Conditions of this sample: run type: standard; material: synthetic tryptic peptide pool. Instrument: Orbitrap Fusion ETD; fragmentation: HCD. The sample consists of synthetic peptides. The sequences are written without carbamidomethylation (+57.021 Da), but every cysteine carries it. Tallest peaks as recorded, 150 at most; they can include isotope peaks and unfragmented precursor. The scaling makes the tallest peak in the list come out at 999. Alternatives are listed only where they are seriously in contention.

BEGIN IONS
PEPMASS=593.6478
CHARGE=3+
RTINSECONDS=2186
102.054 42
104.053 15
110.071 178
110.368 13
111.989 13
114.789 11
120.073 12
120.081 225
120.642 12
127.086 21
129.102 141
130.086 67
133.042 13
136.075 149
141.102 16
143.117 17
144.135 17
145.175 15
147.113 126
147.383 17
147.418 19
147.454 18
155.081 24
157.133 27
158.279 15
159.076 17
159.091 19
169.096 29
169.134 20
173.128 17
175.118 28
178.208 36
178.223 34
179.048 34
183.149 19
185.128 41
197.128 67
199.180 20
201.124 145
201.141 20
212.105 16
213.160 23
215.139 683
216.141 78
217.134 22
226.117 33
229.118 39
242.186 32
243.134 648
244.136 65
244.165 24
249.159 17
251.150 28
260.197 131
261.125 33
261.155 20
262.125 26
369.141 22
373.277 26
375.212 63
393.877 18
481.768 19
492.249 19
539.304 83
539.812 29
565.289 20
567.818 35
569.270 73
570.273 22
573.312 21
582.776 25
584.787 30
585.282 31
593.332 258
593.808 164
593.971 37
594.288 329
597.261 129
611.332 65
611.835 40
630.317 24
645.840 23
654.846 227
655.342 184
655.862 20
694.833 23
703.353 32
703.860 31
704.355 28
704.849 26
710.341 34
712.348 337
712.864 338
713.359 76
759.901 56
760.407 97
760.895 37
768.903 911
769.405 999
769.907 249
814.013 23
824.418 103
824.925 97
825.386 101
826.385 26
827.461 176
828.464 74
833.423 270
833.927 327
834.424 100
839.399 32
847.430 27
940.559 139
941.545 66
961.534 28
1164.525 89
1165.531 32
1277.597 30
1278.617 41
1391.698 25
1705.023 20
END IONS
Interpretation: LELDSSGHLDGPGGAILK
Estimated probability: 99%
Lower-ranked matches: none in contention
Modified residues: none
Calculated monoisotopic mass: 1777.9210 Da
Precursor mass error: +0.3 ppm
Share of listed intensity explained: 65%
Measured neutral mass: 1777.922 Da
Fragment matches: 102.05 [E immonium]; 110.07 [H immonium]; 127.09 [int GP-CO]; 129.10 [y1-H2O]; 130.09 [y1-NH3]; 147.11 [y1]; 155.08 [int GP]; 157.13 [int AI-CO]; 185.13 [int AI]; 201.12 [int LD-CO]; 212.11 [int GPG]; 215.14 [a2]; 216.14 [a2 isotope]; 229.12 [int LD]; 242.19 [y2-H2O]; 243.13 [b2]; 244.14 [b2 isotope]; 251.15 [int HL]; 260.20 [y2]; 373.28 [y3]; 539.30 [y11^2]; 539.81 [y11^2 isotope]; 567.82 [y12^2]; 611.33 [y13^2]; 611.84 [y13^2 isotope]; 645.84 [y14-H2O^2]; 654.85 [y14^2]; 655.34 [y14^2 isotope]; 694.83 [b15-H2O^2]; 703.35 [y15-H2O^2]; 703.86 [y15-H2O^2 isotope]; 704.36 [y15-H2O^2 2nd isotope]; 704.85 [y15-H2O^2 3rd isotope]; 759.90 [y16-H2O^2]; 760.41 [y16-H2O^2 isotope]; 768.90 [y16^2]; 769.41 [y16^2 isotope]; 769.91 [y16^2 2nd isotope]; 824.42 [y17-H2O^2]; 824.93 [y17-H2O^2 isotope]; 827.46 [y9]; 828.46 [y9 isotope]; 833.42 [y17^2]; 833.93 [y17^2 isotope]; 834.42 [y17^2 2nd isotope]; 839.40 [b8]; 940.56 [y10]